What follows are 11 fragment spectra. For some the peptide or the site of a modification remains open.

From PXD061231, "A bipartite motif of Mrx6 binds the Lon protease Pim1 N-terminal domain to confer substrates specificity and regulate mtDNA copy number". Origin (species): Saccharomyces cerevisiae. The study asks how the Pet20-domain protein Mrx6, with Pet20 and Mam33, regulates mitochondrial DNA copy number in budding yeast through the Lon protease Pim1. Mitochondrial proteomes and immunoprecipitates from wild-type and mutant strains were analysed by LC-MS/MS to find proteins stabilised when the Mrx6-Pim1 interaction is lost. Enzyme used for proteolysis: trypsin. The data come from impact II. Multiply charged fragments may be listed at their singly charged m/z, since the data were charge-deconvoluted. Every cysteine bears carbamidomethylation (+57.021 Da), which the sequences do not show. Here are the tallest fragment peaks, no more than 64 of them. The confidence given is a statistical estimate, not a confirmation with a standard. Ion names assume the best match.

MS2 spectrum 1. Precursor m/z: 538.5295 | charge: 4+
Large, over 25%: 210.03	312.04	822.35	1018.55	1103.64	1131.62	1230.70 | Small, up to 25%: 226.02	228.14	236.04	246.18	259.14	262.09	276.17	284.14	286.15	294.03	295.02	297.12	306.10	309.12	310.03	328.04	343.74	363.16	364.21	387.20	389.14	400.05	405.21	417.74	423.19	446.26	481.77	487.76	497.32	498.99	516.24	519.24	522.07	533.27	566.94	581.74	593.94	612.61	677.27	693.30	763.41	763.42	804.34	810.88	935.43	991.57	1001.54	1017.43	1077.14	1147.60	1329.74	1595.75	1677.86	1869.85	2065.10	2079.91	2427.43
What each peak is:
- 228.14: b2+
- 259.14: y2-NH3+
- 276.17: y2+
- 387.20: y3-H2O+
- 405.21: y3+
- 497.32: b4+
- 516.24: y4-NH3+
- 533.27: y4+
- 693.30: y5+
- 763.42: b6+
- 804.34: y6-H2O+
- 822.35: y6+
- 1018.55: b9+
- 1103.64: a10+
- 1131.62: b10+
- 1230.70: b11+
- 1329.74: b12+
Potential peptides: {"VQLRHEPTGIVVECQETR": "high, 99%"}
Mods: only the fixed ones | Monoisotopic mass: 2150.0902 Da | Species: Saccharomyces cerevisiae | Order not shown by the fragments: V1-Q2, L3-R4, H5-E6, P7-G9, T17-R18

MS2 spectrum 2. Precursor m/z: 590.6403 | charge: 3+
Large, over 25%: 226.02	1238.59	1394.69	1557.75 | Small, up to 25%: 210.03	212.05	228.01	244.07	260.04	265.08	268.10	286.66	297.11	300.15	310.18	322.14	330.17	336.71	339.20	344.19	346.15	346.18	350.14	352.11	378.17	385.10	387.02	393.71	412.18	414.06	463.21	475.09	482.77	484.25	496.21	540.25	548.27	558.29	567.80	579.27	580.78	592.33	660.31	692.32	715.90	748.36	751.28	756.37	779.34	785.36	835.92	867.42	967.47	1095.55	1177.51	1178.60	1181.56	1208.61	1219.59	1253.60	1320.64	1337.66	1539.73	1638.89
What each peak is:
- 300.15: internal GEL
- 310.18: y2+
- 548.27: y9++
- 835.92: y14++
- 867.42: y7+
- 1095.55: y9+
- 1208.61: y10+
- 1320.64: y11-NH3+
- 1337.66: y11+
- 1394.69: y12+
- 1539.73: y13-H2O+
- 1557.75: y13+
Potential peptides: {"VIYGELVEGERSQYK": "high, 99%"}
Mods: none | Monoisotopic mass: 1768.8996 Da | Species: Saccharomyces cerevisiae | Order not shown by the fragments: V7-E8, G9-Q13, Y14-K15

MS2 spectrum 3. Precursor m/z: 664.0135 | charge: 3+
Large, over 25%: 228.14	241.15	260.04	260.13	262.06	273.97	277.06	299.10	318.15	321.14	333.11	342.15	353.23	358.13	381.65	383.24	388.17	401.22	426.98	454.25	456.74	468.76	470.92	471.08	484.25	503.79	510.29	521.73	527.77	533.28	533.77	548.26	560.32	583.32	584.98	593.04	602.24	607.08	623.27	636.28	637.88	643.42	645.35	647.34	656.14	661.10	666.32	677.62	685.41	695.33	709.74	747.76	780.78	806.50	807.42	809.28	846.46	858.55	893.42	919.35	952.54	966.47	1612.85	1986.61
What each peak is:
- 388.17: b3+
- 454.25: y7++
- 695.33: y5+
- 966.47: b9-H2O+
Potential peptides: {"WSNIPGLESVVINCFVR": "low, 60%"}

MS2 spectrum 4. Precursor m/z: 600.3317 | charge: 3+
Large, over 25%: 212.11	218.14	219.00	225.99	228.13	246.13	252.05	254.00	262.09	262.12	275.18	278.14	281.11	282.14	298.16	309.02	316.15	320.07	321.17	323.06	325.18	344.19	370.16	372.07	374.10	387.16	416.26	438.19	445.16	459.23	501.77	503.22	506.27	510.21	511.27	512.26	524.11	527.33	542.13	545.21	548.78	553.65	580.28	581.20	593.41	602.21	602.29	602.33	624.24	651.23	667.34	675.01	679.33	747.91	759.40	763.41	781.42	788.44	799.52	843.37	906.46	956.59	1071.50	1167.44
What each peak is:
- 228.13: b2+
- 501.77: y10-NH3++
- 580.28: y5+
- 667.34: b6+
- 763.41: b7-NH3+
- 906.46: y9+
Potential peptides: {"LNLDPNLLAGVVSQAM(ox)K": "fairly high, 90%"}
Mods: oxidation on M16 | Monoisotopic mass: 1797.9659 Da | Species: Saccharomyces cerevisiae | Order not shown by the fragments: L1-N2, L3-N6, A9-V12, S13-K17

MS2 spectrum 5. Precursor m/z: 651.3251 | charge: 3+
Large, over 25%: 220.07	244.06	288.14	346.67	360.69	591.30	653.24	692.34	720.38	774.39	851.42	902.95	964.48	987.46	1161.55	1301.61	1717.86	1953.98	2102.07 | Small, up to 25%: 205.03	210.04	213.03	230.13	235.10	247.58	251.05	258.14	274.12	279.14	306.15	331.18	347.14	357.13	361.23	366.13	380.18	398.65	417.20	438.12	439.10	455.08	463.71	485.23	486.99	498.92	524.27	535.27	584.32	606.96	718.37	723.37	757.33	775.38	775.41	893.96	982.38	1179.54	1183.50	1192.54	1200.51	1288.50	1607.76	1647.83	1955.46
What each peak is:
- 235.10: b2+
- 258.14: y2-H2O+
- 288.14: b3-H2O+
- 306.15: b3+
- 417.20: internal VTSE
- 591.30: y5+
- 692.34: y6+
- 774.39: y14++
- 893.96: y17-H2O++
- 902.95: y17++
- 1161.55: b11+
- 1192.54: y11+
- 1717.86: y16+
Potential peptides: {"FSAVNKLNDGDVTSEVEK": "fairly high, 90%"}
Mods: none | Monoisotopic mass: 1950.9535 Da | Species: Saccharomyces cerevisiae | Order not shown by the fragments: N5-L7, N8-D11, S14-K18

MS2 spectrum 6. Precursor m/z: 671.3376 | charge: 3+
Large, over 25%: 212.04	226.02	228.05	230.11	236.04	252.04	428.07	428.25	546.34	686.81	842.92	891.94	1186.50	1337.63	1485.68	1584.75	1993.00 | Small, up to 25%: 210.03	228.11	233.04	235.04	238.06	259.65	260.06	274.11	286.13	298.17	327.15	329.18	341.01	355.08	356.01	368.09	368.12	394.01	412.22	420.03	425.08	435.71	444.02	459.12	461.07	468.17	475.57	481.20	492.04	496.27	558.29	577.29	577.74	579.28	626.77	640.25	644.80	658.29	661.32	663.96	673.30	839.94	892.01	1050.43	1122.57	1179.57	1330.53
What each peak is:
- 230.11: b2+
- 329.18: b3+
- 428.25: b4+
- 658.29: y14++
- 686.81: y15++
- 891.94: y19++
- 1485.68: y16+
- 1584.75: y17+
Potential peptides: {"TQVVVIGAGHAGCEAAAASSR": "fairly high, 90%"}
Mods: only the fixed ones | Monoisotopic mass: 2010.9905 Da | Species: Saccharomyces cerevisiae | Order not shown by the fragments: T1-Q2, A8-R21

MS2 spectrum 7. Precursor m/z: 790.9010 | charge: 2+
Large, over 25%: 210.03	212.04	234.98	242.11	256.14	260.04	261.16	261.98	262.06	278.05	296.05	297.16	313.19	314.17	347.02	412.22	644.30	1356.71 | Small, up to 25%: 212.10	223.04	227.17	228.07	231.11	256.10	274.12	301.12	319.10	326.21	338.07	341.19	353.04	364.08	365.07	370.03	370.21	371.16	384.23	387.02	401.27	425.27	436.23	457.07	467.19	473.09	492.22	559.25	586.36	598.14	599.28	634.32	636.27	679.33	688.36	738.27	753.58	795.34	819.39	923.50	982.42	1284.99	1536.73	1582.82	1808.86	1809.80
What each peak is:
- 242.11: b3+
- 313.19: a4+
- 341.19: b4+
- 412.22: b5+
- 644.30: b7-H2O+
Potential peptides: {"GPSVASYYGNPDILK": "low, 60%"}

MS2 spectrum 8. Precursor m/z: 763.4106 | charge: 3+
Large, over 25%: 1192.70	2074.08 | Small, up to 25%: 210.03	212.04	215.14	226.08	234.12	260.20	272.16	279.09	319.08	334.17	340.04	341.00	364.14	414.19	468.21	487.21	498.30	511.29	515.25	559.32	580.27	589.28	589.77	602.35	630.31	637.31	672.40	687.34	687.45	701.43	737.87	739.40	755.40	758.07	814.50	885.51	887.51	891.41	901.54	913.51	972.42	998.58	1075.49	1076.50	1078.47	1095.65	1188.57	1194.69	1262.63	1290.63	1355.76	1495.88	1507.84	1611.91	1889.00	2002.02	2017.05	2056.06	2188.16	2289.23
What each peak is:
- 215.14: b2+
- 260.20: y2+
- 272.16: b3+
- 498.30: internal ERVL
- 511.29: internal PSIVN
- 515.25: b5+
- 580.27: b10-H2O++
- 589.28: b10++
- 602.35: y5+
- 637.31: b11-NH3++
- 701.43: y6+
- 737.87: b13++
- 814.50: y7+
- 887.51: y15++
- 901.54: y8+
- 998.58: y9+
- 1078.47: b9+
- 1262.63: a11+
- 1290.63: b11+
- 1495.88: y13+
- 1889.00: y16+
- 2017.05: y17+
- 2056.06: y18-H2O+
- 2074.08: y18+
Potential peptides: {"TLGQDYDERVLPSIVNEVLK": "high, 99%"}
Mods: none | Monoisotopic mass: 2287.2060 Da | Species: Saccharomyces cerevisiae | Order not shown by the fragments: T1-L2, Y6-D7, E8-R9, N16-V18, L19-K20

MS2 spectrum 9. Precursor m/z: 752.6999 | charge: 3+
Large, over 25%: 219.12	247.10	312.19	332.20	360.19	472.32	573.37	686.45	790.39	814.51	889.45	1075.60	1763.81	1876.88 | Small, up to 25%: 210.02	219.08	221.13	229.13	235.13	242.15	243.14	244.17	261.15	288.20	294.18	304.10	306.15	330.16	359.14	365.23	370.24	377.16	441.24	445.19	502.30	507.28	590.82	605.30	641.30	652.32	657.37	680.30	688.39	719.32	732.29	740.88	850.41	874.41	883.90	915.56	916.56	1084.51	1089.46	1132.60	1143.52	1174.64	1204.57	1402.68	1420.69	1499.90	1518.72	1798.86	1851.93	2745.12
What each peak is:
- 219.08: a2+
- 243.14: y4-NH3++
- 261.15: y2+
- 304.10: b3+
- 502.30: y4+
- 790.39: y6+
- 889.45: y7+
- 1204.57: b11+
- 1851.93: y15+
Potential peptides: {"MDGTPTLFLNNYVCQQLNK": "fairly high, 90%"}
Mods: only the fixed ones | Monoisotopic mass: 2255.0715 Da | Species: Saccharomyces cerevisiae | Order not shown by the fragments: M1-G3, P5-N11, C14-Q15, Q16-L17, N18-K19

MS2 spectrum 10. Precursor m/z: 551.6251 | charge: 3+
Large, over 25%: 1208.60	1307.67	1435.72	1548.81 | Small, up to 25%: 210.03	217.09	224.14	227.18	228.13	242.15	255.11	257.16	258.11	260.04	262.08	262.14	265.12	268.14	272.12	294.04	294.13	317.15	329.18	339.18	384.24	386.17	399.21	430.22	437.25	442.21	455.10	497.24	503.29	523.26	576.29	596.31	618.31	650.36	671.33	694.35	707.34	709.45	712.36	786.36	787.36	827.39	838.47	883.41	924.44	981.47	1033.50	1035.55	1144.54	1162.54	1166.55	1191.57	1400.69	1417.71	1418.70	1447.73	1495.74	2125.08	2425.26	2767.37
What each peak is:
- 262.14: a3+
- 272.12: b3-H2O+
- 503.29: y4+
- 618.31: b6+
- 650.36: y5+
- 1035.55: y9+
- 1447.73: y13-NH3+
Potential peptides: {"TSTTNLLNGTFNNKK": "low, 60%"}

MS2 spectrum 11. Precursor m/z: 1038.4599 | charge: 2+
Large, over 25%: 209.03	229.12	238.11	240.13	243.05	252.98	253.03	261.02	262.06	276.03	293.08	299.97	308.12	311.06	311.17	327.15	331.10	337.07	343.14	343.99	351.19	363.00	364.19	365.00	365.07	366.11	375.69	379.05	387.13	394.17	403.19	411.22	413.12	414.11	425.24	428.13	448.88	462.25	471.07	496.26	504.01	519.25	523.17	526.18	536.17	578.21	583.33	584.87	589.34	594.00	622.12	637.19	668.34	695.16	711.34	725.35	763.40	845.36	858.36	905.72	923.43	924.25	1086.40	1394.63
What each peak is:
- 425.24: b4+
- 462.25: y4+
- 668.34: b6+
- 763.40: y7+
Potential peptides: {"(pyro)-QLSLWGADNDDDVSDVTDK": "low, 60%"}